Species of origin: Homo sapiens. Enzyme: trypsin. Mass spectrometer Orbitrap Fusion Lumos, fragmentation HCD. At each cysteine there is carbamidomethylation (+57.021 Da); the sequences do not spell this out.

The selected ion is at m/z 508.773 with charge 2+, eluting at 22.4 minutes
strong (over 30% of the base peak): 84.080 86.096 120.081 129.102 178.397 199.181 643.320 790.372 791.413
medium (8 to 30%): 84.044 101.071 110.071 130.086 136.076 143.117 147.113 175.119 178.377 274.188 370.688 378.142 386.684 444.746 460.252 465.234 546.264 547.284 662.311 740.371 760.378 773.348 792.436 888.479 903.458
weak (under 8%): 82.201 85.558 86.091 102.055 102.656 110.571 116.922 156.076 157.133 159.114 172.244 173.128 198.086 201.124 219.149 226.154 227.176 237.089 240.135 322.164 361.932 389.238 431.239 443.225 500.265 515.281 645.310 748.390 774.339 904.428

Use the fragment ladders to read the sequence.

Converting the precursor at m/z 508.773 (2+) to neutral mass gives 1015.531 Da.

Start at 19.018 (water plus a proton) and follow the y series from the C-terminus:
y1 175.119: +156.101 = R
y2 274.188: +99.069 = V
y 460.252: +186.064 = possibly W, or A + D, or E + G
y 547.284: +87.032 = S
y 662.311: +115.027 = D
y 790.372: +128.061 = Q
y 903.458: +113.086 = L/I
From: last y ion; to: whole peptide (MH+); difference: 113.08 = L/I

These singly charged ions give only part of the sequence: LLQDS<gap 186.064>VR. Leu and Ile weigh the same, so both are written L.

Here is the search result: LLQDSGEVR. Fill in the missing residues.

GE accounts for the 186.064 gap (calc. 186.064).
The whole peptide comes to 1015.530 Da, against 1015.531 measured.

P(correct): 0.99
Ion assignments: imm L/I (86.096) | y7 (790.372) | a2 (199.181) | y6 (662.311) | y5 (547.284) | y7-H2O 2+ (386.684) | imm Q (101.071) | imm E-H2O (84.044) | y2 (274.188) | y1 (175.119) | y7-NH3 (773.348) | y4 (460.252) | y8 (903.458) | b2 (227.176) | precursor-NH3 2+ (500.265) | imm E (102.055) | y4-NH3 (443.225)